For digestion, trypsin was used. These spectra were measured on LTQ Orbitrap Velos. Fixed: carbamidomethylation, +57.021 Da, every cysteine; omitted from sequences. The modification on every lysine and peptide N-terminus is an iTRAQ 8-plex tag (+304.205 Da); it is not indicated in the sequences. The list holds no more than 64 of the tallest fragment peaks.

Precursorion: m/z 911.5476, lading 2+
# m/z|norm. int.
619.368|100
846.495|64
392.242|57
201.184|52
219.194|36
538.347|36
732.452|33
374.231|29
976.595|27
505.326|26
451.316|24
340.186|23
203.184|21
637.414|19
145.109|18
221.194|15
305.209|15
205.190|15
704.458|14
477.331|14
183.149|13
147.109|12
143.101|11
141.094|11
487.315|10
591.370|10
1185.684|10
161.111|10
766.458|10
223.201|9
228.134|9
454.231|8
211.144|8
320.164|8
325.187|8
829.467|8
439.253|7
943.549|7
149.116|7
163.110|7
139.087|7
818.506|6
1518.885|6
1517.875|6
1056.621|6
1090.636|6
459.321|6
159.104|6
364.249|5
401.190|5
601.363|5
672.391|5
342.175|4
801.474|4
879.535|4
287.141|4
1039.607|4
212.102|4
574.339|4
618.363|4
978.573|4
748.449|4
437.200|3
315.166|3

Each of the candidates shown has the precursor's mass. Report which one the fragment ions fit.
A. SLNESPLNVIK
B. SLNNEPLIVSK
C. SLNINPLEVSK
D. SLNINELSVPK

Choice C (SLNINPLEVSK).

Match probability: 99%
Annotation:
451.316	y1
538.347	y2
637.414	y3
766.458	y4
879.535	y5
976.595	y6
1090.636	y7
392.242	b1
505.326	b2
619.368	b3
732.452	b4
846.495	b5
943.549	b6
1056.621	b7
748.449	y4-H2O
487.315	b2-H2O
601.363	b3-H2O
829.467	b5-NH3
1039.607	b7-NH3
364.249	a1
477.331	a2
591.370	a3
704.458	a4
183.149	internal-PL-CO
211.144	internal-PL
212.102	internal-NP
228.134	internal-LN
325.187	internal-INP
340.186	internal-PLE
342.175	internal-NIN
439.253	internal-PLEV
454.231	internal-NPLE
305.209	tag ion